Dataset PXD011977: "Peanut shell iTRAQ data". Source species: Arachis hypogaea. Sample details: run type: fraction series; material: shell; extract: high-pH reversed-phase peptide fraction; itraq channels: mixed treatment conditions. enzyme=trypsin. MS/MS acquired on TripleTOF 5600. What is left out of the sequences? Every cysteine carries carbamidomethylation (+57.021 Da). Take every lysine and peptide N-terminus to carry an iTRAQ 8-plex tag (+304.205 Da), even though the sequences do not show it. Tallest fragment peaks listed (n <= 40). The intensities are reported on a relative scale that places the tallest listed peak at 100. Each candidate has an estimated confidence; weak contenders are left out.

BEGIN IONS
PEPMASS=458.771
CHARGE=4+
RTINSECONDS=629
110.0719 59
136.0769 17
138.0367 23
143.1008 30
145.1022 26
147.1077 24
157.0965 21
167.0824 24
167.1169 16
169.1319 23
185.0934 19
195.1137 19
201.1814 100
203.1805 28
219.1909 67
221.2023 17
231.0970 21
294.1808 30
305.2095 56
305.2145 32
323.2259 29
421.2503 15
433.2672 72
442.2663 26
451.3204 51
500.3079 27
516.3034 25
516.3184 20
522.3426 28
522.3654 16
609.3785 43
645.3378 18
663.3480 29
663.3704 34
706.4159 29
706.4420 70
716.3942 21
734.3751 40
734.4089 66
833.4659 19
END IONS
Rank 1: QTEAVPPVPSAK, probability 99%
Modifications: only the fixed ones
Monoisotopic mass: 1831.0665 Da
Cleavages seen: 8 of 11
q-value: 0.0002
Precursor neutral mass: 1831.055 Da
Order not fixed by the main ion series: T2-E3, P6-V8
Fragment assignments: 294.18 int(VPP); 305.21 whole tag; 433.27 b1; 451.32 y1; 500.31 y7^2; 516.30 b2-H2O; 522.37 y2; 609.38 y3; 663.37 b3; 706.44 y4; 716.39 b4-H2O; 734.41 b4; 833.47 b5